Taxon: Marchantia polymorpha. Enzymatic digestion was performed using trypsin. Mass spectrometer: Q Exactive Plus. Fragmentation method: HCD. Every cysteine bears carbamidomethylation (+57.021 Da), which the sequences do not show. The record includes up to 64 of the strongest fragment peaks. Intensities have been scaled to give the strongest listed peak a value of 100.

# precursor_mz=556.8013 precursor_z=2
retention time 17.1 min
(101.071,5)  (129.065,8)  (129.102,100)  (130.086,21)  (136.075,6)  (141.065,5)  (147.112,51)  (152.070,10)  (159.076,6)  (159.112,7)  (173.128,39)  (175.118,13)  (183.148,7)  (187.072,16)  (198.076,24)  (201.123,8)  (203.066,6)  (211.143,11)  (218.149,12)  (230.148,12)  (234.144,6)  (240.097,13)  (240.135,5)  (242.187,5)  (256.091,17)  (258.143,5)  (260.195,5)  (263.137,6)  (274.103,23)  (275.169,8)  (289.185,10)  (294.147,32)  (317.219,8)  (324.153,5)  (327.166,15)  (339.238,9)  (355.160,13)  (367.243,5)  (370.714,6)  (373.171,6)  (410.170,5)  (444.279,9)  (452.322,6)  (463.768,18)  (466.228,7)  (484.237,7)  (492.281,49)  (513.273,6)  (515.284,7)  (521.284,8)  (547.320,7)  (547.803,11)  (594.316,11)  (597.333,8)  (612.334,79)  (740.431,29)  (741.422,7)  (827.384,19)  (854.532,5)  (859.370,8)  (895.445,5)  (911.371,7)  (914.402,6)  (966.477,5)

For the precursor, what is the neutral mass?
Take the m/z, subtract 1.00728, multiply what remains by 2, and you get 1111.588 Da.

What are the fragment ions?
147.112 = y1 +K, 218.149 = y2 +A, 289.185 = y3 +A, 515.284 = y5 +PE, 258.143 = y5++, 612.334 = y6 +P, 740.431 = y7 +K, 370.714 = y7++, 463.768 = y9++ +SV, 521.284 = y10++ +D, 187.072 = b2 +AD, 274.103 = b3 +S, 373.171 = b4 +V, 895.445 = b9, 966.477 = b10 +A, 129.102 = y1-H2O, 130.086 = y1-NH3, 201.123 = y2-NH3, 594.316 = y6-H2O, 256.091 = b3-H2O, 355.160 = b4-H2O, 484.237 = b5-NH3, 159.076 = a2, 547.803 = parent-H2O++, 203.066 = internal-DS, 324.153 = internal-PPE, 466.228 = internal-PPEAA

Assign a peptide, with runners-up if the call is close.
ADSVKPPEAAK [99%]

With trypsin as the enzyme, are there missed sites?
No, none.

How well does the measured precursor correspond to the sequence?
The calculated m/z is 556.8009, so the error is +0.6 ppm.

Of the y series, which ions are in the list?
y1, y2, y3, y5, y6, y7, y9 and y10.

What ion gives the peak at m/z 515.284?
The annotation at m/z 515.284 is y5, which stands for the last 5 residues (PEAAK), charge 1+.